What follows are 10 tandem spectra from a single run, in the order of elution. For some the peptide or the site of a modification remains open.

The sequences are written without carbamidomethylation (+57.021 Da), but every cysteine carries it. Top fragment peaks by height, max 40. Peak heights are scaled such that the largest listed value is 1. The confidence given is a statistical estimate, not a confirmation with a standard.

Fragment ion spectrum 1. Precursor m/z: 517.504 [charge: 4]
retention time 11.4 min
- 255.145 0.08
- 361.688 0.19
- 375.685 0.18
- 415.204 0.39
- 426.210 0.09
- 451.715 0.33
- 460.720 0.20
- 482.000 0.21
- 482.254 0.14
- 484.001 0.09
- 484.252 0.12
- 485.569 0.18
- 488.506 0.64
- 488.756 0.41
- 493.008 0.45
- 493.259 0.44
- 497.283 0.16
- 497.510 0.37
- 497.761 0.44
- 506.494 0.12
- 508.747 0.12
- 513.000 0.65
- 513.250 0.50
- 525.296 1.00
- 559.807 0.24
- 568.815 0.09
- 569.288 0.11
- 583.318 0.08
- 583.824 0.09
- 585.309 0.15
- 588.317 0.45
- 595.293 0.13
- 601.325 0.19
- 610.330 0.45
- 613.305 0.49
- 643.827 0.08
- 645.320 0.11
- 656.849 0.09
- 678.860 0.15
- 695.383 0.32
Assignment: RSNGPTHTS(+79.97)PTRPTPQPR (prob. 85%)
PTMs: phosphorylation on S9 | Theoretical neutral mass: 2065.9807 Da | Intensity explained: 58% | From protein: Palmdelphin (Palmd, Q9JHU2) | Taxon: Mus musculus
Interpreted peaks: y2-NH3 255.145, b7++ 375.685, b4 415.204, b8++ 426.210, b9-H3PO4++ 460.720, y12+++ 485.569, p-H3PO4++++ 493.008, p-H3PO4++++ isotope 493.259, y4 497.283, p-H2O++++ 513.000, p-NH3++++ 513.250, y9++ 525.296, y10-H3PO4++ 559.807, a6 585.309, b6-H2O 595.293, y11-H3PO4++ 610.330, b6 613.305, y12-H3PO4++ 678.860, y6 695.383

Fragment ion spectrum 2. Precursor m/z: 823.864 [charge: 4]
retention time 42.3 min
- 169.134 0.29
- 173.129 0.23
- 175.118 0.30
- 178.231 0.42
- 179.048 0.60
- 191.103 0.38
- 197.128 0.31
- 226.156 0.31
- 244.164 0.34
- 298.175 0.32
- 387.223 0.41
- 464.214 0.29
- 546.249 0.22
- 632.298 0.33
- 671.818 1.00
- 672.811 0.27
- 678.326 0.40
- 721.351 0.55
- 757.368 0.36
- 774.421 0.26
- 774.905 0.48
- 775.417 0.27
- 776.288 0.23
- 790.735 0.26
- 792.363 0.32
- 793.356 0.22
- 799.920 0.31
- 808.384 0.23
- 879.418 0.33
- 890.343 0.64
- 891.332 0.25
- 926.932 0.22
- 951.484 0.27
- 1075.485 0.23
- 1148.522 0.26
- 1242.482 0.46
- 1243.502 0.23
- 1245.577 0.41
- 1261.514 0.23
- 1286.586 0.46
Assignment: SSTEARPGTSTAGT(+79.97)PDGPEAPPGPDASPDASFGK (prob. 50%) or SSTEARPGTS(+79.97)TAGTPDGPEAPPGPDASPDASFGK (prob. 15%) or SSTEARPGT(+79.97)STAGTPDGPEAPPGPDASPDASFGK (prob. 10%) or SSTEARPGTST(+79.97)AGTPDGPEAPPGPDASPDASFGK (prob. 10%)
Localization is not certain.
From protein: Membrane-associated phosphatidylinositol transfer protein 1 (Pitpnm1, O35954) | Taxon: Mus musculus
Interpreted peaks for the first candidate: internal-PPGPD 464.214, y11++ 546.249, b6 632.298, y14++ 671.818, y7 721.351, y8 808.384, y9 879.418, b20-H3PO4++ 926.932, b11 1075.485, y12 1148.522, y13 1245.577, b14-H3PO4 1286.586

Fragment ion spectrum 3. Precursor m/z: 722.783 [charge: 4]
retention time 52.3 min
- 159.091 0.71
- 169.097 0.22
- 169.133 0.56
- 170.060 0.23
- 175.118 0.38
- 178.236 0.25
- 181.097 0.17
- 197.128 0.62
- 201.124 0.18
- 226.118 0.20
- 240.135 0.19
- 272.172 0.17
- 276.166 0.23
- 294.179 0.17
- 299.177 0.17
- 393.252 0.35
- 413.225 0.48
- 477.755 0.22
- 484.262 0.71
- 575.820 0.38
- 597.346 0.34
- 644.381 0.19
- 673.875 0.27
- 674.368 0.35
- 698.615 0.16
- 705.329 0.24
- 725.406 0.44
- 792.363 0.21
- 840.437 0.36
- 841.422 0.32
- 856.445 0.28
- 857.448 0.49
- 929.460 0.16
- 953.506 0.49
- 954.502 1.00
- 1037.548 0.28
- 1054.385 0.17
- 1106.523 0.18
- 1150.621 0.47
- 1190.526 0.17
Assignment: WDS(+79.97)YENFNQHHEDS(+79.97)VDGALAHTR (prob. 60%) or WDS(+79.97)Y(+79.97)ENFNQHHEDSVDGALAHTR (prob. 15%) or WDSY(+79.97)ENFNQHHEDS(+79.97)VDGALAHTR (prob. 10%)
Localization is not certain.
From protein: Tensin-2 (Tns2, Q8CGB6) | Taxon: Mus musculus
Interpreted peaks for the first candidate: immonium W 159.091, y1 175.118, y2 276.166, y5++ 299.177, y3 413.225, y4 484.262, y5 597.346, y7 725.406, y8 840.437

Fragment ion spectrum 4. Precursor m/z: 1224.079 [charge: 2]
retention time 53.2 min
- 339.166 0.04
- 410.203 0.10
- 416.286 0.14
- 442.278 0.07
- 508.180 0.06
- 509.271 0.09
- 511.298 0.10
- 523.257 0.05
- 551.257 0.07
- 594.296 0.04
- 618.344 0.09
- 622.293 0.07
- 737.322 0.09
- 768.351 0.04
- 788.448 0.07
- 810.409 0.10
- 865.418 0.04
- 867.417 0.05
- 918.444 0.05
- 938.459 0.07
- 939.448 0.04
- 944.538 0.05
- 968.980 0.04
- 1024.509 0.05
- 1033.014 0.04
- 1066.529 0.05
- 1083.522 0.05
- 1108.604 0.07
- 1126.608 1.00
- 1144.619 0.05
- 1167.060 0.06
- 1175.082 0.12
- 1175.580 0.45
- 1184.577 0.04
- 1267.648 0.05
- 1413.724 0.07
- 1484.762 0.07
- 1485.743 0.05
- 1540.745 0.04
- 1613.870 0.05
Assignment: LGDQHADKAFSIQGAPSDS(+79.97)GPLR (prob. 80%) or LGDQHADKAFSIQGAPS(+79.97)DSGPLR (prob. 10%)
Localization is not certain.
Interpreted peaks for the first candidate: y4 442.278, y5-H3PO4 511.298, b5 551.257, a6 594.296, b6 622.293, b7 737.322, y8-H3PO4 810.409, b8 865.418, b9-H2O 918.444, y11-H3PO4 1066.529, b10 1083.522, p-H3PO4++ 1175.082, y14-H3PO4 1413.724, y15-H3PO4 1484.762

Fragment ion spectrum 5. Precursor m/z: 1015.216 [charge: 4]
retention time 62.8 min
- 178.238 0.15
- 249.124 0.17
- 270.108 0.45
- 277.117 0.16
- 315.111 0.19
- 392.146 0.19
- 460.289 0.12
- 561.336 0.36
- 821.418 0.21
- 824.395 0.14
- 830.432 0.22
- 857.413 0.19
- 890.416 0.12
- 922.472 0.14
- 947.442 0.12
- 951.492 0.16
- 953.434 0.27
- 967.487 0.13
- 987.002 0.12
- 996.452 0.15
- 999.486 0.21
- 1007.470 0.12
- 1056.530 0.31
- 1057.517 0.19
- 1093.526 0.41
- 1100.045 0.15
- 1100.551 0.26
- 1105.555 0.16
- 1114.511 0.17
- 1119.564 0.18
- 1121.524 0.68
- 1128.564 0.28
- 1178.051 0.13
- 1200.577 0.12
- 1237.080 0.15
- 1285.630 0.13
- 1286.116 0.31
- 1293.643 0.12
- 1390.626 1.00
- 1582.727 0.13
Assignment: FEDYLREPAPGDPGCGPEELRPPSPAS(+79.97)PEGPDTGQKK (prob. 75%) or FEDYLREPAPGDPGCGPEELRPPS(+79.97)PASPEGPDTGQKK (prob. 15%)
Localization is not certain.
From protein: Oxidation resistance protein 1 (Oxr1, E9Q0A7) | Taxon: Mus musculus
Interpreted peaks for the first candidate: a2 249.124, internal-PGD 270.108, b2 277.117, internal-PGC 315.111, b3 392.146, y4 460.289, y5 561.336, b6 824.395, y8 830.432, y18-H3PO4++ 922.472, b7 953.434, y19-H3PO4++ 987.002, y10 1056.530, a9 1093.526, y21-H3PO4++ 1100.045, y21-H3PO4++ isotope 1100.551, b9 1121.524, y22-H3PO4++ 1128.564, b10-H2O 1200.577, y24-H3PO4++ 1237.080, y25-H3PO4++ 1285.630, y13-H3PO4 1293.643, b12 1390.626

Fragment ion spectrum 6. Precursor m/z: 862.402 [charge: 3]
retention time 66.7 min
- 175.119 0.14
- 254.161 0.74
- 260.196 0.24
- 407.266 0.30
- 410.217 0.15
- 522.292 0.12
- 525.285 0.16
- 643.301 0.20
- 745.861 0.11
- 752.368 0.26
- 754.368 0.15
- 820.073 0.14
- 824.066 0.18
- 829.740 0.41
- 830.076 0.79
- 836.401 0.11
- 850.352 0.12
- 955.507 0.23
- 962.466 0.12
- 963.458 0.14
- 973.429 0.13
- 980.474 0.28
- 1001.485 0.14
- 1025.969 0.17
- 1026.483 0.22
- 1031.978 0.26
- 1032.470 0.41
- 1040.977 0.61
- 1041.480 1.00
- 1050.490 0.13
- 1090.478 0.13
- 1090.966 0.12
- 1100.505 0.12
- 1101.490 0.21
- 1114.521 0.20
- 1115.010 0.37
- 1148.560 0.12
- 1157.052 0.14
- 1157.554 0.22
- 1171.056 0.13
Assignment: RPSS(+79.97)LNDLDQSQDEREIDFLK (prob. 50%) or RPS(+79.97)SLNDLDQSQDEREIDFLK (prob. 40%)
Localization is not certain.
From protein: Janus kinase and microtubule-interacting protein 3 (Jakmip3, Q5DTN8) | Taxon: Mus musculus
Interpreted peaks for the first candidate: b2 254.161, y2 260.196, y3 407.266, b4-H3PO4 410.217, y4 522.292, y8++ 525.285, y12-NH3++ 745.861, b7-H3PO4 752.368, y12++ 754.368, p-H3PO4+++ 829.740, p-H3PO4+++ isotope 830.076, b7 850.352, b9-H3PO4 980.474, b18-H3PO4++ 1040.977, b18-H3PO4++ isotope 1041.480, b19-H3PO4++ 1114.521, b20-H3PO4++ 1171.056

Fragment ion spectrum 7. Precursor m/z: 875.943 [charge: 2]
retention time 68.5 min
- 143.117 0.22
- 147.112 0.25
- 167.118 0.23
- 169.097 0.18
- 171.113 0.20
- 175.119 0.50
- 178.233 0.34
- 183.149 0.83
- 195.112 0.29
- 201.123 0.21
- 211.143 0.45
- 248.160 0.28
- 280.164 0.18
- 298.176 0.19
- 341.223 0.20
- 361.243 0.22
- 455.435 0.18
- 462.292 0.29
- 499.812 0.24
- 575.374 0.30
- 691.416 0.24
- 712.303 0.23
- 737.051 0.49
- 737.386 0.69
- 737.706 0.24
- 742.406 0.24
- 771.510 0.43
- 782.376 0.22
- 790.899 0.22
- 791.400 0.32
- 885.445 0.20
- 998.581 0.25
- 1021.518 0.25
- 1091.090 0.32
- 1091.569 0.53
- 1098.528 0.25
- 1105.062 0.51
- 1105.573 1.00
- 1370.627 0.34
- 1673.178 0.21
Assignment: VAPLSACNS(+79.97)PVLTLTK (prob. 80%) or VAPLS(+79.97)ACNSPVLTLTK (prob. 20%)
Localization is not certain.
From protein: Solute carrier family 35 member F3 (Slc35f3, Q1LZI2) | Taxon: Mus musculus
Interpreted peaks for the first candidate: a2 143.117, y1 147.112, b2 171.113, y2 248.160, internal-PLS-H2O 280.164, internal-PLS 298.176, y3 361.243, y4 462.292, y5 575.374, y7 771.510, y14-NH3++ 782.376, y14++ 790.899, y14++ isotope 791.400, y12 1370.627

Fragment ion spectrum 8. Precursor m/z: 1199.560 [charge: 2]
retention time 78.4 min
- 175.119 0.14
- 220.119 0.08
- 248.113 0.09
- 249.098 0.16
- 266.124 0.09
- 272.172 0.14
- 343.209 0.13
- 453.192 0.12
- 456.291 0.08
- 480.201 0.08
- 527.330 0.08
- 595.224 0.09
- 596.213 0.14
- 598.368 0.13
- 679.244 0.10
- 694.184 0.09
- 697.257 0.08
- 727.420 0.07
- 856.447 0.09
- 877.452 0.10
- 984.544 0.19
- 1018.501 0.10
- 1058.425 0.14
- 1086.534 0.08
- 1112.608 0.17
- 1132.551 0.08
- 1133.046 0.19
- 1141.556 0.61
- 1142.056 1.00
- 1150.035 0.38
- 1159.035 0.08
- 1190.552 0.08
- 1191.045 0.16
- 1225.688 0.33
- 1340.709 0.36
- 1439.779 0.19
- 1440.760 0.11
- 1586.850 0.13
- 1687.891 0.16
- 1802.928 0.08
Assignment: QHS(+79.97)YDTFVDLQKEEAALAPR (prob. 90%) or QHSY(+79.97)DTFVDLQKEEAALAPR (prob. 5%)
Localization is not certain.
PTMs: phosphorylation on S3 | Theoretical neutral mass: 2397.1002 Da | Intensity explained: 47% | From protein: Glutamate receptor ionotropic, NMDA 2B (Grin2b, Q01097) | Taxon: Mus musculus
Interpreted peaks for the first candidate: y1 175.119, b2-H2O 248.113, b2-NH3 249.098, b2 266.124, y2 272.172, y3 343.209, y4 456.291, y5 527.330, y6 598.368, b5-NH3 694.184, y8 856.447, y9 984.544, y19-H3PO4++ 1086.534, y10 1112.608, p-H2O++ 1190.552, p-NH3++ 1191.045, y11 1225.688, y12 1340.709, y13 1439.779, y14 1586.850, y15 1687.891, y16 1802.928

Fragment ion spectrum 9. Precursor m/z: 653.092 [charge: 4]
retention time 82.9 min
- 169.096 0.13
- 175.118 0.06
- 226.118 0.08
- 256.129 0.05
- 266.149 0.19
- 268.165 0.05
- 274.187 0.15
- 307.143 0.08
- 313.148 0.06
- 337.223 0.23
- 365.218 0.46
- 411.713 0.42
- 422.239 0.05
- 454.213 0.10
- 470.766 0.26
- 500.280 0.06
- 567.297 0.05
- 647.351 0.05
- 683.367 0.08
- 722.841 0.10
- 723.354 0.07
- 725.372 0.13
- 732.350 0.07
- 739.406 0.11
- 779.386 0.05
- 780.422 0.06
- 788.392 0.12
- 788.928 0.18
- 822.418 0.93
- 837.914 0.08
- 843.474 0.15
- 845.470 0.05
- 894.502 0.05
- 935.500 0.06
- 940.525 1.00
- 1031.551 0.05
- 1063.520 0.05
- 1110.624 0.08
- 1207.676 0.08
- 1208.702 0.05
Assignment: STKPSLS(+79.97)PGKPQSSLVIPASLFCK (prob. 60%) or STKPS(+79.97)LSPGKPQSSLVIPASLFCK (prob. 15%) or S(+79.97)TKPSLSPGKPQSSLVIPASLFCK (prob. 10%)
Localization is not certain.
From protein: Guanylate cyclase soluble subunit alpha-1 (Gucy1a1, Q9ERL9) | Taxon: Mus musculus
Interpreted peaks for the first candidate: internal-PA 169.096, internal-PQ 226.118, internal-PAS 256.129, y2 307.143, internal-PQS 313.148, y7++ 411.713, y3 454.213, y4 567.297, b7-H3PO4 683.367, b14-H2O++ 722.841, y6 725.372, b15-H3PO4++ 739.406, b15-H2O++ 779.386, b8-H3PO4 780.422, b15++ 788.392, y7 822.418, y8 935.500, b10 1063.520

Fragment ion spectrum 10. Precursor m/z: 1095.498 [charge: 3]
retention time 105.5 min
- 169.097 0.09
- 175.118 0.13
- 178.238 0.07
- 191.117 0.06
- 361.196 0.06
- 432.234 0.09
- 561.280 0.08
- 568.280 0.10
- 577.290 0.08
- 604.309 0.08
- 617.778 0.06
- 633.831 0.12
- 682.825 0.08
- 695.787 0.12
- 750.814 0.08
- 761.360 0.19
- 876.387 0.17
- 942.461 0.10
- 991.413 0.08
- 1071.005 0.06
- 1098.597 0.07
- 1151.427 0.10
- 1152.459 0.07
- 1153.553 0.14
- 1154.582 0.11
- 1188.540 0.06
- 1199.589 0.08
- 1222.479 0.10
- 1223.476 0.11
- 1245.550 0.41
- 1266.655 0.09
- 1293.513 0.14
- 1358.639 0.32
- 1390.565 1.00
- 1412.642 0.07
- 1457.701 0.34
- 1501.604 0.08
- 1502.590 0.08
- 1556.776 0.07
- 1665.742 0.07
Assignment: GVSPPPS(+79.97)PFFSAILAAFQPAACDDAEEAWR (prob. 40%) or GVS(+79.97)PPPSPFFSAILAAFQPAACDDAEEAWR (prob. 35%) or GVSPPPSPFFS(+79.97)AILAAFQPAACDDAEEAWR (prob. 10%)
Localization is not certain.
From protein: Protein furry homolog (Fry, E9Q8I9) | Taxon: Mus musculus
Interpreted peaks for the first candidate: internal-PA 169.097, y1 175.118, y2 361.196, y3 432.234, y4 561.280, b7-H3PO4 604.309, y12++ 695.787, y13-H2O++ 750.814, y6 761.360, y7 876.387, y8 991.413, y9 1151.427, b12-H3PO4 1153.553, y10 1222.479, y10 isotope 1223.476, b13-H3PO4 1266.655, y11 1293.513, y12 1390.565, y13-NH3 1501.604

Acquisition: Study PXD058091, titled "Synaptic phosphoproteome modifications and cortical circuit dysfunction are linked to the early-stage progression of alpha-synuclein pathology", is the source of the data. Sample species: Mus musculus. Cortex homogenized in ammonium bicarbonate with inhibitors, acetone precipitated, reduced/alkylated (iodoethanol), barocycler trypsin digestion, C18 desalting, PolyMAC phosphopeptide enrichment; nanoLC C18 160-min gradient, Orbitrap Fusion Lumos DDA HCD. Recorded for this sample: strain: C57; material: sensorimotor cortex homogenate; treatment: alpha-synuclein preformed fibrils; time: 3 months post-injection; extract: phosphopeptide enrichment (PolyMAC). Proteolytic enzyme: trypsin. Mass spectrometer: Orbitrap Fusion Lumos. Fragmentation method: HCD.